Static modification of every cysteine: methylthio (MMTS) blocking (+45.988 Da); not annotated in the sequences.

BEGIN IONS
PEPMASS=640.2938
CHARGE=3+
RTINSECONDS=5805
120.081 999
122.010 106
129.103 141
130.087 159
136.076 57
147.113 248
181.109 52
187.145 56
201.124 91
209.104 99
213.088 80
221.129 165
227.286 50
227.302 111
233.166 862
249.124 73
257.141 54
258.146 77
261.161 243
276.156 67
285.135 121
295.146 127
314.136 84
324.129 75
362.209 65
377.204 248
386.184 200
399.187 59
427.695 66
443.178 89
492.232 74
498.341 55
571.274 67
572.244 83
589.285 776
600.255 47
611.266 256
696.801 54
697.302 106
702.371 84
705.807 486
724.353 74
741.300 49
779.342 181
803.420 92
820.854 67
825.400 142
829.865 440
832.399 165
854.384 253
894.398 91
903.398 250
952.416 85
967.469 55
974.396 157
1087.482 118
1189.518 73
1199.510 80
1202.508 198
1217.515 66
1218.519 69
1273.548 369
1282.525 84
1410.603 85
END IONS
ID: LFTFHADICTLPDTEK + a sodium ion in place of a proton (+21.982 Da) (site open) (highly likely, 90%)
Observed mass: 1917.860 Da
Fragment assignments:
- 120.081: F immonium
- 129.103: y1-H2O
- 130.087: y1-NH3
- 147.113: y1
- 181.109: internal HA-CO
- 209.104: internal HA
- 213.088: internal PD
- 221.129: internal FT-CO
- 233.166: a2
- 249.124: internal FT
- 257.141: internal FH-CO
- 258.146: y2-H2O
- 261.161: b2
- 276.156: y2
- 285.135: internal FH
- 295.146: y5++
- 314.136: internal PDT
- 362.209: b3
- 377.204: y3
- 386.184: internal TFH
- 427.695: b7++
- 443.178: internal PDTE
- 492.232: y4
- 571.274: y5-H2O
- 589.285: y5
- 600.255: b10-H2O++
- 696.801: y12-H2O++
- 702.371: y6
- 705.807: y12++
- 779.342: y13++
- 803.420: y7
- 820.854: y14-H2O++
- 829.865: y14++
- 854.384: b7
- 894.398: y15-H2O++
- 903.398: y15++
- 952.416: y8
- 967.469: b8
- 1189.518: a10
- 1199.510: b10-H2O
- 1202.508: y10
- 1217.515: b10
- 1218.519: b10 isotope
- 1273.548: y11
- 1410.603: y12

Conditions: Sample species: Arabidopsis thaliana. The sample: strain: Col-0; material: seedlings, 7-day-old; extract: streptavidin pull-down of biotinylated proteins, on-bead trypsin digest. Proteins were cut into peptides with trypsin. Peptides were fragmented with HCD and the spectra were recorded on Orbitrap Exploris 480.